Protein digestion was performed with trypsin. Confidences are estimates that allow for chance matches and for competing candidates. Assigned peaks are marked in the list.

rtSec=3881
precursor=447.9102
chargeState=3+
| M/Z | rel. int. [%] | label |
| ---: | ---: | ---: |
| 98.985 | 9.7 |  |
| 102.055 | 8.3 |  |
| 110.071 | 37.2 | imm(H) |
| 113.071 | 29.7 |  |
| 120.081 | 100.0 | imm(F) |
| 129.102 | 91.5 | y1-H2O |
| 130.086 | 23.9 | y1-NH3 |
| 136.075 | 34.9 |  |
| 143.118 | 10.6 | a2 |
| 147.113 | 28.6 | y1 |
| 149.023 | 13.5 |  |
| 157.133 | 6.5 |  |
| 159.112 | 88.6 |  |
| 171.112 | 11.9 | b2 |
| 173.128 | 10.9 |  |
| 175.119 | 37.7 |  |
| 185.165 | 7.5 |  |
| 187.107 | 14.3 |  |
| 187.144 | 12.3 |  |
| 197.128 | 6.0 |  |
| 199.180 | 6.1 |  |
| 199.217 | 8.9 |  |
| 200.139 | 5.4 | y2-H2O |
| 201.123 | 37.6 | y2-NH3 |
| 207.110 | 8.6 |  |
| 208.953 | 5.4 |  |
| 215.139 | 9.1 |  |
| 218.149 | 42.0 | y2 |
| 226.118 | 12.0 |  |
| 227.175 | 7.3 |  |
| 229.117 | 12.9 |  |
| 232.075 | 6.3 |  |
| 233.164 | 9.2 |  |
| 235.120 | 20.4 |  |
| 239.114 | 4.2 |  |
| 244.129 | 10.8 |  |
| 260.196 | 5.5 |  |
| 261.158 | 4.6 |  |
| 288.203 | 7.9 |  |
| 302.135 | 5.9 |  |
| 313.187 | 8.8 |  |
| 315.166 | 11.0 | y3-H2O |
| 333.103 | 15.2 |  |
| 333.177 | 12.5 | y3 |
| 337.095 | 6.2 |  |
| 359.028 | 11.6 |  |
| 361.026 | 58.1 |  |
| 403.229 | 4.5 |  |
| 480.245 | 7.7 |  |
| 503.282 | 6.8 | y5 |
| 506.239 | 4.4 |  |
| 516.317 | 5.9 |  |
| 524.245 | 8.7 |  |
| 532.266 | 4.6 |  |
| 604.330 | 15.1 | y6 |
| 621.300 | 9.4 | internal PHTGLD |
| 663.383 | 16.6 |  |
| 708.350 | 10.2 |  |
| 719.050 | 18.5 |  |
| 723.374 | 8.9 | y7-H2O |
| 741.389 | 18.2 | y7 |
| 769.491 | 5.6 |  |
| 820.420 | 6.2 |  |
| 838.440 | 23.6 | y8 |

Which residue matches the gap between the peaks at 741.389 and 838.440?
The step is 97.051; proline (P) has residue mass 97.053 and matches it.

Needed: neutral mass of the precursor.
1340.709 Da, where the mass equals 3 times (m/z − 1.00728).

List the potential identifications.
IGVFSPHTGLDAK (secure)

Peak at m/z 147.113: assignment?
The peak at m/z 147.113 is the ion y1, which here means the last residue (K), charge 1+.

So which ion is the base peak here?
The signal at m/z 120.081 is annotated imm(F): the immonium ion of phenylalanine.